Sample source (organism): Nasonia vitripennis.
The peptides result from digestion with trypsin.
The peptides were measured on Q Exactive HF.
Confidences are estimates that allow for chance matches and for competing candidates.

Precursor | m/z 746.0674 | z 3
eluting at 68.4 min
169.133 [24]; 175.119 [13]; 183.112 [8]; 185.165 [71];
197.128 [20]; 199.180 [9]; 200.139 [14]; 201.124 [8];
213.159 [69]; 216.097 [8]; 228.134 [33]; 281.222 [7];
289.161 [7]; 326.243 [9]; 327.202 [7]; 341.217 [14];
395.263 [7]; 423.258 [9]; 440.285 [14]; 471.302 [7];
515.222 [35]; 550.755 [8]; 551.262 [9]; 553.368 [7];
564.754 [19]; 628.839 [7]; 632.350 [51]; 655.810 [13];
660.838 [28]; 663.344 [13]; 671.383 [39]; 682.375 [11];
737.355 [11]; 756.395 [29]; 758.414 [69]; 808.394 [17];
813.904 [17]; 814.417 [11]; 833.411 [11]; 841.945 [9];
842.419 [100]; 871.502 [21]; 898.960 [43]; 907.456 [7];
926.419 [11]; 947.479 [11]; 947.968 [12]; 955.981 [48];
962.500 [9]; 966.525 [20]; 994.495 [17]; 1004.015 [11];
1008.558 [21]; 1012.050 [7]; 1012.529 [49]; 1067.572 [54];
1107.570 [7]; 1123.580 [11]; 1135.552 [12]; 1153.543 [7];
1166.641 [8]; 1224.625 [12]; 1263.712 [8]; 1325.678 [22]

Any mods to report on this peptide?
No modifications to list.

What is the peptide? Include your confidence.
- VLLNLGDSVTTDHISPAGSIAR (very strong)

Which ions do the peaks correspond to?
175.119 → y1
183.112 → int VT-H2O
185.165 → a2
200.139 → int LN-CO
201.124 → int VT
213.159 → b2
216.097 → int AGS
228.134 → int LN
326.243 → b3
341.217 → int LLN
423.258 → b4-NH3
440.285 → b4
553.368 → b5
663.344 → y13^2
671.383 → y7
756.395 → y15^2
758.414 → y8
813.904 → y16^2
833.411 → y17-H2O^2
842.419 → y17^2
871.502 → y9
898.960 → y18^2
947.479 → y19-NH3^2
955.981 → y19^2
1004.015 → y20-NH3^2
1008.558 → y10
1012.529 → y20^2
1123.580 → y11
1224.625 → y12
1325.678 → y13
Looks chimeric with: LDPVTGNITSAYLK (2+), giving y6 682.375, y9 966.525, y10 1067.572, y11 1166.641